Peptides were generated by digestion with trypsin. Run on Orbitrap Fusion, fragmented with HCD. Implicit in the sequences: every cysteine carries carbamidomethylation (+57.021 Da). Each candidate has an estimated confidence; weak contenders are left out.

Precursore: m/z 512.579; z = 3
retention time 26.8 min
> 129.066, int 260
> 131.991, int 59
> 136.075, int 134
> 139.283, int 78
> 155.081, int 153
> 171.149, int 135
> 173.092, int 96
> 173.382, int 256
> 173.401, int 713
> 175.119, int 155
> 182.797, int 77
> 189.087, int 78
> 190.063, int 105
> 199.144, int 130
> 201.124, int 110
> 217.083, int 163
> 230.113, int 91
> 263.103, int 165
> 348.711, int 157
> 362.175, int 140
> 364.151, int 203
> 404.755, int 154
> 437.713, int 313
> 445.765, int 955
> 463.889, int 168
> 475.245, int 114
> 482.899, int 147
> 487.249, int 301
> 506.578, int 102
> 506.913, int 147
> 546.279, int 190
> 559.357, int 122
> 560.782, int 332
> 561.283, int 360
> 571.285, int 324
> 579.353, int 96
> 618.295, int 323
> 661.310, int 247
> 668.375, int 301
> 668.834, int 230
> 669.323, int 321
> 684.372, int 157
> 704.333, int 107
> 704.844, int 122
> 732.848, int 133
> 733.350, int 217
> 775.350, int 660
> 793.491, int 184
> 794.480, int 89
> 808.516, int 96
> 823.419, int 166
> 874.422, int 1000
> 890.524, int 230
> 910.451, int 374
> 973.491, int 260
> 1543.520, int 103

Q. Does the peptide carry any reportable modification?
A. None.

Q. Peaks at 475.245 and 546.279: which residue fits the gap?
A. For a gap of 71.034, the match is alanine (A), with residue mass 71.037.

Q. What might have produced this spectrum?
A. AGATDFVVNDAHYR (99%)

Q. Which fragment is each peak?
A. 175.119 -> y(1)+, 475.245 -> y(3)+, 546.279 -> y(4)+, 661.310 -> y(5)+, 775.350 -> y(6)+, 874.422 -> y(7)+, 437.713 -> y(7)++, 973.491 -> y(8)+, 487.249 -> y(8)++, 560.782 -> y(9)++, 618.295 -> y(10)++, 704.333 -> y(12)++, 732.848 -> y(13)++, 129.066 -> b(2)+, 506.578 -> parent-H2O+++, 506.913 -> parent-NH3+++, 230.113 -> int(GAT), 362.175 -> int(DFV), 364.151 -> int(TDF), 136.075 -> imm(Y), 561.283 -> y(9)++ 13C, 733.350 -> y(13)++ 13C

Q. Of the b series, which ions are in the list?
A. b2.

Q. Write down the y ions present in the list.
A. y1, y3, y4, y5, y6, y7, y8, y9, y10, y12 and y13.

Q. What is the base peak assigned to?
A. The peak at m/z 874.422 is y(7)+: the last 7 residues (VNDAHYR), charge 1+.

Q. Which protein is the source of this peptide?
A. D-aminopeptidase (dppA, A0A0D8FT29), residues 49 to 62.